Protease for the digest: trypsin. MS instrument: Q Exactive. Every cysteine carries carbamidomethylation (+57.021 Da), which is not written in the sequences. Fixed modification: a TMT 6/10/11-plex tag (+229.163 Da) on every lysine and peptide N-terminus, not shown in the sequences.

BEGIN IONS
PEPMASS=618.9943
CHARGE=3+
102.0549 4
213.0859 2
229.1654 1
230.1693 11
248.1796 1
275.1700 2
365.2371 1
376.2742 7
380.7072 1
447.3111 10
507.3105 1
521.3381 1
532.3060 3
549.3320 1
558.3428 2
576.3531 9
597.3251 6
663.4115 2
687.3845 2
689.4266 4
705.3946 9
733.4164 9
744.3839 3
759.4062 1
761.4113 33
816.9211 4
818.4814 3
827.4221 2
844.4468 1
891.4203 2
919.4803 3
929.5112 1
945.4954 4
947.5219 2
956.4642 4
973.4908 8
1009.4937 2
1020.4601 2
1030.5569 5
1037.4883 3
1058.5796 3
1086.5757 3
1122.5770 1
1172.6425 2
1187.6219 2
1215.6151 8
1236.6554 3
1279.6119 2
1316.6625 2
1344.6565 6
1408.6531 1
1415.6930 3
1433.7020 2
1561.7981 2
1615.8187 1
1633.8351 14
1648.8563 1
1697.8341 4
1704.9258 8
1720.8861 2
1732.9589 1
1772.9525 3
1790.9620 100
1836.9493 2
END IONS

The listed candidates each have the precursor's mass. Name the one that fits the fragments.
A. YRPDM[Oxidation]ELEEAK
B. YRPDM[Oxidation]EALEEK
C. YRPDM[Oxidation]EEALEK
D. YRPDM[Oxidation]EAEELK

Result: A, YRPDM[Oxidation]ELEEAK. For the b and y ions, the match counts are 12 for A, 7 for B, 8 for C and 7 for D.

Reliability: very high, 99%
Annotation:
* 761.41 = b4
* 230.17 = cleaved tag
* 447.31 = y2
* 733.42 = a4
* 576.35 = y3
* 705.39 = y4
* 973.49 = b6-CH4SO
* 1215.62 = b8-CH4SO
* 376.27 = y1
* 1344.66 = b9-CH4SO
* 1030.56 = y7-CH4SO
* 102.05 = Imm-E
* 532.31 = b2-NH3
* 1086.58 = b7-CH4SO
* 1037.49 = b6
* 1415.69 = b10-CH4SO
* 818.48 = y5
* 744.38 = b4-NH3
* 275.17 = b2²⁺
* 1279.61 = b8
* 1009.49 = a6
* 947.52 = y6
* 687.38 = y4-H2O
* 891.42 = b5-NH3
* 1020.46 = b6-NH3
* 558.34 = y3-H2O
* 365.24 = a1
* 844.45 = b5-CH4SO
* 521.34 = a2
* 1408.65 = b9
* 929.51 = y6-H2O
* 549.33 = b2